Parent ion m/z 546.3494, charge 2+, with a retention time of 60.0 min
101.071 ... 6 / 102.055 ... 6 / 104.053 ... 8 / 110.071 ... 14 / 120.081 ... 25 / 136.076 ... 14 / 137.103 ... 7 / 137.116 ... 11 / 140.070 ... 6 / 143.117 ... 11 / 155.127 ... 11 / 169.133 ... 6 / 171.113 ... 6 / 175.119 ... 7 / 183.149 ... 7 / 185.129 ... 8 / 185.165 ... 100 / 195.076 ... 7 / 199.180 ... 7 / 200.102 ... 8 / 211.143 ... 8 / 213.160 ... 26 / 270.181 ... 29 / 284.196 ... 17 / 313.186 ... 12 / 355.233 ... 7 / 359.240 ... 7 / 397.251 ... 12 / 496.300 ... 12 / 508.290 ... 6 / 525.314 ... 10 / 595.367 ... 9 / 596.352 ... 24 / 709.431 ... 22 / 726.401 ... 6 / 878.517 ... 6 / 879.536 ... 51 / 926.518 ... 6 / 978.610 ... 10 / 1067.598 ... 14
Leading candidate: IVGLLAQLEK[+8.0142] - secure
Molecular formula: C44[13C]6H90N10[15N]2O14
Monoisotopic mass: 1090.6841 Da
Explained intensity: 69%
Cleavages seen: 8 of 9
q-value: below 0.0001
Protein: Cytosolic carboxypeptidase 1 (AGTPBP1, Q9UPW5)
Taxon: Homo sapiens
Interpreted peaks:
101.071: imm(Q)
102.055: imm(E)
137.116: y(1)-H2O
143.117: internal-GL-CO
155.127: y(1)
171.113: internal-GL
185.129: internal-LA
185.165: a(2)
200.102: internal-AQ
213.160: b(2)
270.181: b(3)
284.196: internal-GLL
313.186: internal-LAQ
355.233: internal-GLLA
397.251: y(3)
508.290: y(4)-NH3
525.314: y(4)
596.352: y(5)
709.431: y(6)
879.536: y(8)
978.610: y(9)

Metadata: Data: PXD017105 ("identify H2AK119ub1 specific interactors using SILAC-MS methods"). The sample was taken from Homo sapiens. Sample details: strain: HEK293T; material: nuclear extract pull-down; extract: mononucleosome pull-down, in-gel digest; bait: H2AK119ub1 mononucleosome and unmodified H2A mononucleosome mixed. The enzyme used for digestion was trypsin. Instrument and fragmentation method: Q Exactive, HCD.